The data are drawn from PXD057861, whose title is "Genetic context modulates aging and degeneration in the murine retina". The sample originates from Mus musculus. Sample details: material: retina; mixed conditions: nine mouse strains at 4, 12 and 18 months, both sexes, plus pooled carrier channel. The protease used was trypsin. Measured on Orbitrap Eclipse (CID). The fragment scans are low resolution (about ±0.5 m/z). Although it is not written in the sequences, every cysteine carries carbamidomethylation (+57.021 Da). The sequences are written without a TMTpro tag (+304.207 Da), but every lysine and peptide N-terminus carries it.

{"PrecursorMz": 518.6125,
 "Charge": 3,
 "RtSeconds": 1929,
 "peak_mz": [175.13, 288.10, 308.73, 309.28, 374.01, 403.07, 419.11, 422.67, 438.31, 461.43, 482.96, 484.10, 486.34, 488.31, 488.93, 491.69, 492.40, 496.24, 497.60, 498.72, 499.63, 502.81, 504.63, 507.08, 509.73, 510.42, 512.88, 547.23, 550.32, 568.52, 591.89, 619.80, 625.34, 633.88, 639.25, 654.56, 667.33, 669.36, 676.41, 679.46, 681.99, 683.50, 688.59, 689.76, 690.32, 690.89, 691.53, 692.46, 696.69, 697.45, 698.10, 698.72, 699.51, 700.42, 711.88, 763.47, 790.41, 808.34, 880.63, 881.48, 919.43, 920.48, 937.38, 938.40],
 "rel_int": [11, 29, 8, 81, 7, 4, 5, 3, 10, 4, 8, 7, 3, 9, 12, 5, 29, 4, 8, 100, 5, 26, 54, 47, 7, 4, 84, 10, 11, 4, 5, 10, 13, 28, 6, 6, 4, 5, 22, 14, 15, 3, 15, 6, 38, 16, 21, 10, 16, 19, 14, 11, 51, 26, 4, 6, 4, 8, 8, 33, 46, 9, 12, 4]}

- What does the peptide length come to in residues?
  The peptide is 9 residues long.

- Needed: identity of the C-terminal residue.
  The residue is arginine (R).

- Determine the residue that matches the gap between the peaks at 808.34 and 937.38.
  The step is 129.04; glutamate (E) has residue mass 129.04 and matches it.

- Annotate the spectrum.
  * 175.13 = y1
* 288.10 = y2
* 309.28 = b2^2
* 419.11 = y3
* 438.31 = b4^2
* 461.43 = b1
* 502.81 = b5^2
* 512.88 = p-H2O^3
* 547.23 = y8^2
* 550.32 = y4
* 568.52 = b6^2
* 633.88 = b7^2
* 679.46 = y5
* 690.32 = b8^2
* 808.34 = y6
* 937.38 = y7
* 938.40 = y7 M+1

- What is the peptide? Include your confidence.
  {"RREEEMMIR": "high"}